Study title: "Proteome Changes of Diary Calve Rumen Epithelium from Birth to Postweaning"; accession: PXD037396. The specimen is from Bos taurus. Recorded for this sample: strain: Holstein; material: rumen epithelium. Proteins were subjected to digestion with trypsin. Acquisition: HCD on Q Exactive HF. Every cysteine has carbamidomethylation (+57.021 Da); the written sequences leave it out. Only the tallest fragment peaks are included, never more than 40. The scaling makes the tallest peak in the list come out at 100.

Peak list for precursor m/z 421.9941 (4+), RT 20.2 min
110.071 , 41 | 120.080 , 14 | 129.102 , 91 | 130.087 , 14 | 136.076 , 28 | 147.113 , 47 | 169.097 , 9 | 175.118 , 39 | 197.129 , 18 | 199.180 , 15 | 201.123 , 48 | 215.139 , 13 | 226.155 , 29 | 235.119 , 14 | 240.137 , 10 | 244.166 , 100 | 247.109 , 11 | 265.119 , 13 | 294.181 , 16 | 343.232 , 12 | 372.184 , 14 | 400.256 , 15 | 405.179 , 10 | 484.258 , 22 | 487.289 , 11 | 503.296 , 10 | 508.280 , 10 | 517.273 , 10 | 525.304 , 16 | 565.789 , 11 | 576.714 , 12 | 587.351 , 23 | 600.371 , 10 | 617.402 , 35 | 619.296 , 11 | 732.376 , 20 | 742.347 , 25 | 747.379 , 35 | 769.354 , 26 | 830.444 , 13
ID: DIKPAAPHHYLVVPK 0.99
Mods: none
Chemical formula: C80H125N21O19
Backbone bonds with an ion: 7 of 14
Source protein: Adenosine 5'-monophosphoramidase HINT3 (HINT3, Q2YDJ4)
Position in protein: 76-90
Precursor neutral mass: 1683.947 Da
Residues whose order the peaks leave open: D1-A5, A6-H8, L11-V12
Matched peaks:
110.071 , 41 "Imm-H" | 120.080 , 14 "none" | 129.102 , 91 "y1-H2O" | 130.087 , 14 "y1-NH3" | 136.076 , 28 "Imm-Y" | 147.113 , 47 "y1" | 169.097 , 9 "none" | 175.118 , 39 "none" | 197.129 , 18 "none" | 199.180 , 15 "none" | 201.123 , 48 "a2" | 215.139 , 13 "none" | 226.155 , 29 "y2-H2O" | 235.119 , 14 "none" | 240.137 , 10 "none" | 244.166 , 100 "y2" | 247.109 , 11 "none" | 265.119 , 13 "none" | 294.181 , 16 "none" | 343.232 , 12 "y3" | 372.184 , 14 "none" | 400.256 , 15 "none" | 405.179 , 10 "none" | 484.258 , 22 "b9^2+" | 487.289 , 11 "none" | 503.296 , 10 "none" | 508.280 , 10 "b5-NH3" | 517.273 , 10 "none" | 525.304 , 16 "b5" | 565.789 , 11 "b10^2+" | 576.714 , 12 "none" | 587.351 , 23 "none" | 600.371 , 10 "none" | 617.402 , 35 "none" | 619.296 , 11 "none" | 732.376 , 20 "none" | 742.347 , 25 "none" | 747.379 , 35 "none" | 769.354 , 26 "none" | 830.444 , 13 "b8"